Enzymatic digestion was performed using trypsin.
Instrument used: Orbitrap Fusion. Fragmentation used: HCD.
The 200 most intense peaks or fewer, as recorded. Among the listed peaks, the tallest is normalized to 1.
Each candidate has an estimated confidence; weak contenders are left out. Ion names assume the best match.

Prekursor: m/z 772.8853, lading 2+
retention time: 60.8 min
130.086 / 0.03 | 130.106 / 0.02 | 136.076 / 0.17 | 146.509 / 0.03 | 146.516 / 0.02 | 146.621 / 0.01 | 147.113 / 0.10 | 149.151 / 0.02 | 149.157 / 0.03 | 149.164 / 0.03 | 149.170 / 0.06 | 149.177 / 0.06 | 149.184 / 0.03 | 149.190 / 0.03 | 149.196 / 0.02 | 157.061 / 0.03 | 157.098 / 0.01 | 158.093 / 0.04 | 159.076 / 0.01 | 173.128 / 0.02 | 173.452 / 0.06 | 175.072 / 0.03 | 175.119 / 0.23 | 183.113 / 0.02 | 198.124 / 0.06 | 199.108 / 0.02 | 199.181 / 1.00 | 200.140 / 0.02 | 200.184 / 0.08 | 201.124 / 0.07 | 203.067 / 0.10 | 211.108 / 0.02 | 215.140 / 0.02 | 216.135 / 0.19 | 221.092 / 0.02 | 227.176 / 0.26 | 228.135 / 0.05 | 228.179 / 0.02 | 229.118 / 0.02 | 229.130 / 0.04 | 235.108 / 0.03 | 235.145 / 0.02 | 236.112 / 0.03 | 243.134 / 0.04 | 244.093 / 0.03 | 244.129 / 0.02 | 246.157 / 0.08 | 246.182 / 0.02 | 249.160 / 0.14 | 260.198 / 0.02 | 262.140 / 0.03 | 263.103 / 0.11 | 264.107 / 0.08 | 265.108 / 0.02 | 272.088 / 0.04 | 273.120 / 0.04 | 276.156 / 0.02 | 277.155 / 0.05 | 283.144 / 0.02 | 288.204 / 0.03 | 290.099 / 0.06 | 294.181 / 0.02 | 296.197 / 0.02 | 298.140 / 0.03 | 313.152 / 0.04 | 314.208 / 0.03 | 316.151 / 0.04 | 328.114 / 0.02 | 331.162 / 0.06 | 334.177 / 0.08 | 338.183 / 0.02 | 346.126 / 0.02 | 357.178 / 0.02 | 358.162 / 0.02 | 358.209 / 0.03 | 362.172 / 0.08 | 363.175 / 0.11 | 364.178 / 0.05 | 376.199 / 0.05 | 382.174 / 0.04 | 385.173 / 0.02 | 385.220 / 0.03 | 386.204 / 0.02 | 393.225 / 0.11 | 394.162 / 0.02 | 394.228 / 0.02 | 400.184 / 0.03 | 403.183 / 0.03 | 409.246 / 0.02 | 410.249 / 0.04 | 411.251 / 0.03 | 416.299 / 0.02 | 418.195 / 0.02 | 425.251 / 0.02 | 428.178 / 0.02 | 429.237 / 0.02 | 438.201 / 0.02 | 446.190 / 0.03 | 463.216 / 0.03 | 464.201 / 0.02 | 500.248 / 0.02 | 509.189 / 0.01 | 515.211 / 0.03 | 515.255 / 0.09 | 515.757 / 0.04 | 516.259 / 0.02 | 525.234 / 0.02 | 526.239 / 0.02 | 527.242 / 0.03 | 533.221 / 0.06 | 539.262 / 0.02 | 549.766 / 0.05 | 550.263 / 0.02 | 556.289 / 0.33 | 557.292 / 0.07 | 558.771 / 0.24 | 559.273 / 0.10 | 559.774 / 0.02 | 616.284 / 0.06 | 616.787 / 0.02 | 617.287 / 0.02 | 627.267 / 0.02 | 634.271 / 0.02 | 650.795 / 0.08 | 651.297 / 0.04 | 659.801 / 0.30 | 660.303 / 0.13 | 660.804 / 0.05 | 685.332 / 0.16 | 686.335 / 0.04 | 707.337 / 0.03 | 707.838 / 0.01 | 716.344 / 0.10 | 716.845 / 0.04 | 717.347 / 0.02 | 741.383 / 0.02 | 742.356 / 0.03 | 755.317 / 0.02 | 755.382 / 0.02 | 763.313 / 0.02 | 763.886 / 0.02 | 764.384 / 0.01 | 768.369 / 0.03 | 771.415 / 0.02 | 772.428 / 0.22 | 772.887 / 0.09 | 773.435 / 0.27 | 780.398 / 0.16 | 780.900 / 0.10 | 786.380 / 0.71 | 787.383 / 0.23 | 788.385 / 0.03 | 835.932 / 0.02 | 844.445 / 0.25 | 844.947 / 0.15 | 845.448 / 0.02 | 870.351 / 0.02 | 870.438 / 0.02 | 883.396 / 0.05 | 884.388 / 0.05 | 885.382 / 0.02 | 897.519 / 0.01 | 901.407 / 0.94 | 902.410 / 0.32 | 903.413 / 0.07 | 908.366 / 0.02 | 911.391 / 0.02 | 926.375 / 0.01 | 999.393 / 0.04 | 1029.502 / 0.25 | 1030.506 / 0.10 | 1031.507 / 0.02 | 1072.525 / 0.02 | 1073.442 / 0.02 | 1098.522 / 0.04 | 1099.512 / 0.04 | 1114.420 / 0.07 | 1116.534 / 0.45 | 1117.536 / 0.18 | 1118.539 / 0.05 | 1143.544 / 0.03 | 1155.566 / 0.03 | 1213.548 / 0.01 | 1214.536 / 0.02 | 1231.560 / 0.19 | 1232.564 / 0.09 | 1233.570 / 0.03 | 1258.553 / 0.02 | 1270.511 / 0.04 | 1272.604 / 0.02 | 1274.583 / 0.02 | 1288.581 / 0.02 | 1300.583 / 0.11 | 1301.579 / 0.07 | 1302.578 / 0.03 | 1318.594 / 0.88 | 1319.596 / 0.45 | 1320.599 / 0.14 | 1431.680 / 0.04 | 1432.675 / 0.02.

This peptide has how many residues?
It has 13 residues.

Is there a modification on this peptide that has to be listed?
Nope.

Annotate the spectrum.
175.119 [y1+ +R], 246.157 [y2+ +A], 393.225 [y3+ +F], 556.289 [y4+ +Y], 685.332 [y5+ +E], 786.380 [y6+ +T], 901.407 [y7+ +D], 1029.502 [y8+ +K], 515.255 [y8++], 1116.534 [y9+ +S], 558.771 [y9++], 1231.560 [y10+ +D], 616.284 [y10++], 1318.594 [y11+ +S], 659.801 [y11++], 1431.680 [y12+ +I], 716.344 [y12++], 227.176 [b2+ +LI], 314.208 [b3+ +S], 429.237 [b4+ +D], 158.093 [y1-NH3+], 229.130 [y2-NH3+], 376.199 [y3-NH3+], 539.262 [y4-NH3+], 768.369 [y6-H2O+], 883.396 [y7-H2O+], 884.388 [y7-NH3+], 1098.522 [y9-H2O+], 1099.512 [y9-NH3+], 549.766 [y9-H2O++], 1213.548 [y10-H2O+], 1214.536 [y10-NH3+], 1300.583 [y11-H2O+], 650.795 [y11-H2O++], 707.337 [y12-H2O++], 296.197 [b3-H2O+], 741.383 [b7-H2O+], 742.356 [b7-NH3+], 199.181 [a2+], 763.886 [precursor-H2O++], 772.887 [precursor++], 173.128 [int(IS-CO)], 175.072 [int(SD-CO)], 183.113 [int(IS-H2O)], 198.124 [int(SK-H2O)], 201.124 [int(IS)], 203.067 [int(SD)], 216.135 [int(SK)], 244.129 [int(KD)], 272.088 [int(SDS-H2O)], 290.099 [int(SDS)], 298.140 [int(ISD-H2O)], 313.152 [int(DSK-H2O)], 316.151 [int(ISD)], 328.114 [int(DTE-H2O)], 331.162 [int(DSK)], 346.126 [int(DTE)], 382.174 [int(YFA)], 394.162 [int(TEY)], 403.183 [int(ISDS)], 418.195 [int(SDSK)], 446.190 [int(DSKD)], 509.189 [int(DTEY)], 136.076 [immonium Y], 200.184 [a2+ iso1], 228.179 [b2+ iso1], 394.228 [y3+ iso1], 515.757 [y8++ iso1], 516.259 [y8++ iso2], 550.263 [y9-H2O++ iso1], 557.292 [y4+ iso1], 559.273 [y9++ iso1], 559.774 [y9++ iso2], 616.787 [y10++ iso1], 617.287 [y10++ iso2], 651.297 [y11-H2O++ iso1], 660.303 [y11++ iso1], 660.804 [y11++ iso2], 686.335 [y5+ iso1], 707.838 [y12-H2O++ iso1], 716.845 [y12++ iso1], 717.347 [y12++ iso2], 764.384 [precursor-H2O++ iso1], 787.383 [y6+ iso1], 788.385 [y6+ iso2], 902.410 [y7+ iso1], 903.413 [y7+ iso2], 1030.506 [y8+ iso1], 1031.507 [y8+ iso2], 1117.536 [y9+ iso1], 1118.539 [y9+ iso2], 1232.564 [y10+ iso1], 1233.570 [y10+ iso2], 1301.579 [y11-H2O+ iso1], 1302.578 [y11-H2O+ iso2], 1319.596 [y11+ iso1], 1320.599 [y11+ iso2], 1432.675 [y12+ iso1]

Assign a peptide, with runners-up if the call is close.
LISDSKDTEYFAR (confidence 0.99)

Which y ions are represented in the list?
y1, y2, y3, y4, y5, y6, y7, y8, y9, y10, y11 and y12.

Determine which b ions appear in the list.
b2, b3 and b4.